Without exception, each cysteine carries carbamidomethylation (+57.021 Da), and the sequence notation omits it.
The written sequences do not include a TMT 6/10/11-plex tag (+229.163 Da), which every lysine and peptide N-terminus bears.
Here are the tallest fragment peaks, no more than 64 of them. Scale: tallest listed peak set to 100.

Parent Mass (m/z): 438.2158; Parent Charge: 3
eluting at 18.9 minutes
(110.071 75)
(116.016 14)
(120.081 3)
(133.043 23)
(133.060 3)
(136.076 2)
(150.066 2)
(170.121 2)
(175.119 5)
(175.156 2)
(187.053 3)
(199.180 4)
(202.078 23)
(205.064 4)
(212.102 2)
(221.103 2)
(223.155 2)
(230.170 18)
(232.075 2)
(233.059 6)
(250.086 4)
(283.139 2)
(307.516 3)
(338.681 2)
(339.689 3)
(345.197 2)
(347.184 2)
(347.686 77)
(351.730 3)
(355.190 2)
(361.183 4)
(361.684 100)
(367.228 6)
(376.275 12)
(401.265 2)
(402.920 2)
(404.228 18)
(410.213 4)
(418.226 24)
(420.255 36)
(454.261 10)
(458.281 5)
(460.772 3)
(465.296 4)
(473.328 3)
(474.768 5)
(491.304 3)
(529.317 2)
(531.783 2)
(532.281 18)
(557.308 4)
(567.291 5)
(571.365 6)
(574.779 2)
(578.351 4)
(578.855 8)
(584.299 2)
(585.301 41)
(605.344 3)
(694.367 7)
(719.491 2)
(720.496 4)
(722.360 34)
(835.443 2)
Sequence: HSMHIIDCA, high
Mods: only the fixed ones | Mass error: -0.8 ppm | Matched intensity: 55% | Backbone bonds with an ion: 7 of 8 | Cleavage: one end was not made by the enzyme | Residues the ladder does not order: C8-A9
Ions assigned: immonium H 110.071, immonium C(cam) 133.043, intact tag 230.170, y_2-H2O 232.075, y_2 250.086, b_4++ 361.684, b_1 367.228, b_5++ 418.226, b_2 454.261, b_6++ 474.768, b_7++ 532.281, a_3 557.308, b_3-H2O 567.291, b_3 585.301, a_4 694.367, b_4 722.360, b_5 835.443

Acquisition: The sample material stems from Chryseobacterium sp. P567. Experimental condition: strain: WX1; material: cells; time: 24 h; medium: doxycycline degradation medium. The proteins underwent trypsin digestion. Data were collected with HCD fragmentation on Orbitrap Exploris 480.